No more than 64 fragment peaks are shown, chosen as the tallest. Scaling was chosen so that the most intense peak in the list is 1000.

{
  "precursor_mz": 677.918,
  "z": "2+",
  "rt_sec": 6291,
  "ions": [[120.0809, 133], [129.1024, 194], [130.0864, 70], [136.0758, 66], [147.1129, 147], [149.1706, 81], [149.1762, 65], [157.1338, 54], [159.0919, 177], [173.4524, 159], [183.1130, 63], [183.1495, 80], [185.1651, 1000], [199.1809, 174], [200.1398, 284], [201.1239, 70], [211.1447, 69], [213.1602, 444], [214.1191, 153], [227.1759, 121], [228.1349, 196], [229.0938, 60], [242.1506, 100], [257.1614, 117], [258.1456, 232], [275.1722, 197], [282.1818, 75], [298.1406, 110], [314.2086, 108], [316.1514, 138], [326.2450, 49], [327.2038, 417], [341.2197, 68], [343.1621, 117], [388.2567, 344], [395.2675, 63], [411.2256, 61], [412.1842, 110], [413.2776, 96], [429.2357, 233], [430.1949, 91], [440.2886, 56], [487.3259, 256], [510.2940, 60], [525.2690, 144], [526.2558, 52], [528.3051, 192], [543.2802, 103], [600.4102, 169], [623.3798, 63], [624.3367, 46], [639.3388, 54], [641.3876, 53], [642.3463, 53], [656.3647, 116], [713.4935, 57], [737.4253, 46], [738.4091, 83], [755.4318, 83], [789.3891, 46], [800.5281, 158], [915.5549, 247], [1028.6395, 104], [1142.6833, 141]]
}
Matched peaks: y1 +K (147.11); y2 +Q (275.17); y3 +I (388.26); y4 +V (487.33); y5 +I (600.41); y6 +I (713.49); y7 +S (800.53); y8 +D (915.55); y9 +L (1028.64); y10 +N (1142.68); b2 +IV (213.16); b3 +N (327.20); b4 +L (440.29); b6 +DS (642.35); b7 +I (755.43); y1-H2O (129.10); y1-NH3 (130.09); y2-H2O (257.16); y2-NH3 (258.15); b6-H2O (624.34); b7-H2O (737.43); b7-NH3 (738.41); a2 (185.17); int(SI-H2O) (183.11); int(II-CO) (199.18); int(NL-CO) (200.14); int(SI) (201.12); int(VN) (214.12); int(II) (227.18); int(NL) (228.13); int(IQ) (242.15); int(LDS-H2O) (298.14); int(SII) (314.21); int(LDS) (316.15); int(IIV) (326.25); int(VIQ) (341.22); int(NLD) (343.16); int(SIIV) (413.28); int(LDSI) (429.24); int(NLDS) (430.19)
Proposed sequence: IVNLDSIIVIQK, probability 99%
Calculated mass: 1353.8232 Da; Share of listed intensity explained: 76%; Backbone bonds with an ion: 10 of 11; Protein: 2-C-methyl-D-erythritol 2,4-cyclodiphosphate synthase (ispF, D5RFR2); Position in protein: 92-103; Organism: Fusobacterium nucleatum; Precursor neutral mass: 1353.821 Da; Residues whose order the peaks leave open: I1-V2

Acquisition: Sample: Fusobacterium nucleatum subsp. nucleatum ATCC 23726. Recorded for this sample: strain: ATCC 23726; material: cells; genome: NZ_CP028109.1. Digestion: trypsin. Fragmentation: HCD; instrument: Orbitrap Fusion.